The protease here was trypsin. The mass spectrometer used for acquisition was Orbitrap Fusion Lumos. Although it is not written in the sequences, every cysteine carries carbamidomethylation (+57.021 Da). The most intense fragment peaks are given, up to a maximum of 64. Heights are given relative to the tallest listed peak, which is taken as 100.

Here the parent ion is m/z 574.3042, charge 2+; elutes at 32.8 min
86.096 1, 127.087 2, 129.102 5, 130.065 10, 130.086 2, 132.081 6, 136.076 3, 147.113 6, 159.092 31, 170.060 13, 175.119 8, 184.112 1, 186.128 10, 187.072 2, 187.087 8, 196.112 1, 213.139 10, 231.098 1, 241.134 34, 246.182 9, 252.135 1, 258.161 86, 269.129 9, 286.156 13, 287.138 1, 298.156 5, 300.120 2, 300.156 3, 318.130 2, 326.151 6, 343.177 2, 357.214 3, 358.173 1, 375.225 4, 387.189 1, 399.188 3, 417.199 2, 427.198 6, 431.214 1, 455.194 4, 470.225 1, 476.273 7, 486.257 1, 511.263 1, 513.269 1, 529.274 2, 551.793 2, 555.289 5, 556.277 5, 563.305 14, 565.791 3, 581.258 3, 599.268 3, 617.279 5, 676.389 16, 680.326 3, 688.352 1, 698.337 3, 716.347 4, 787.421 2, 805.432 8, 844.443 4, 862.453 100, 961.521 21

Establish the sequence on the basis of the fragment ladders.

With a charge of 2+, the precursor at m/z 574.3042 amounts to 1146.594 Da as a neutral molecule.

y series, read from the C-terminus, beginning at water plus a proton (19.018):
y1 147.113: +128.095 = K
y2 246.182: +99.069 = V
y3 375.225: +129.043 = E
y4 476.273: +101.048 = T
y5 563.305: +87.032 = S
y6 676.389: +113.084 = L/I
y7 805.432: +129.043 = E
y8 862.453: +57.021 = G
y9 961.521: +99.068 = V
Difference between MH+ and the last y ion: 186.08 = W

b series, N-terminal end first, starting from the mass of a proton (1.007):
b2 286.156: +285.149 = a mass that would fit E + R, or V + W
b3 343.177: +57.021 = G

The matched peptide is WVGELSTEVK, calculated mass 1146.592 Da. The mass differences alone cannot distinguish L from I.

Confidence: 99%
Peak annotations: 86.10 immonium L/I, 129.10 y_1-H2O+, 130.09 y_1-NH3+, 147.11 y_1+, 159.09 immonium W, 187.07 internal GE, 231.10 internal TE, 246.18 y_2+, 258.16 a_2+, 286.16 b_2+, 300.12 internal STE-H2O, 300.16 internal GEL, 318.13 internal STE, 343.18 b_3+, 357.21 y_3-H2O+, 375.23 y_3+, 387.19 internal GELS, 417.20 internal STEV, 431.21 internal ELST, 476.27 y_4+, 563.31 y_5+, 565.79 parent-NH3++, 676.39 y_6+, 787.42 y_7-H2O+, 805.43 y_7+, 844.44 y_8-H2O+, 862.45 y_8+, 961.52 y_9+